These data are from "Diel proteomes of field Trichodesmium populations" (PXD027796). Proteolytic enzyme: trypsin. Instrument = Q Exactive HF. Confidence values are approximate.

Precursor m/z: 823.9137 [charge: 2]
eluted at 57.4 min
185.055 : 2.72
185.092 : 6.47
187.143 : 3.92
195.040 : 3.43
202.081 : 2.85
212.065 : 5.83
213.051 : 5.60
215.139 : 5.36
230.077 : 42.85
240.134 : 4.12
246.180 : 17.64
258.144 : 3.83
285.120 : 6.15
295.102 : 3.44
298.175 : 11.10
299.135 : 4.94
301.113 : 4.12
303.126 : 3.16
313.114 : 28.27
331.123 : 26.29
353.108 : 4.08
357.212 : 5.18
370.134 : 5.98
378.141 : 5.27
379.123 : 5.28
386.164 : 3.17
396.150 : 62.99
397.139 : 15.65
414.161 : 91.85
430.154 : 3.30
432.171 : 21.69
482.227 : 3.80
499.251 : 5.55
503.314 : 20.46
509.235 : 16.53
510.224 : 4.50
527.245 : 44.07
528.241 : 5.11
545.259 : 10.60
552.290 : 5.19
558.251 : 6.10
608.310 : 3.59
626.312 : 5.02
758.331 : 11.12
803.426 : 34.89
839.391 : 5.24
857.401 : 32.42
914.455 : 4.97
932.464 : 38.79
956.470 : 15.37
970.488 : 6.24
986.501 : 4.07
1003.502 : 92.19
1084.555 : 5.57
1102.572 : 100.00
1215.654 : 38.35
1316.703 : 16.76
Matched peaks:
246.180	y2
503.314	y4
803.426	y7
932.464	y8
1003.502	y9
1102.572	y10
1215.654	y11
1316.703	y12
230.077	b2
331.123	b3
432.171	b4
545.259	b5
357.212	y3-H2O
914.455	y8-H2O
1084.555	y10-H2O
212.065	b2-H2O
213.051	b2-NH3
313.114	b3-H2O
414.161	b4-H2O
527.245	b5-H2O
626.312	b6-H2O
202.081	a2
303.126	a3
187.143	int. TI-CO
215.139	int. TI
240.134	int. EK-H2O
258.144	int. EK
301.113	int. EGN
430.154	int. EGNE
Best candidate: DNTTIVAEGNEKEVK (confident)
PTMs: none
Formula: C68H115N19O28
Theoretical neutral mass: 1645.8159 Da
Error: -1.8 ppm
Explained intensity: 72%
Cleavages seen: 9 of 14
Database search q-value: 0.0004
Precursor neutral mass: 1645.813 Da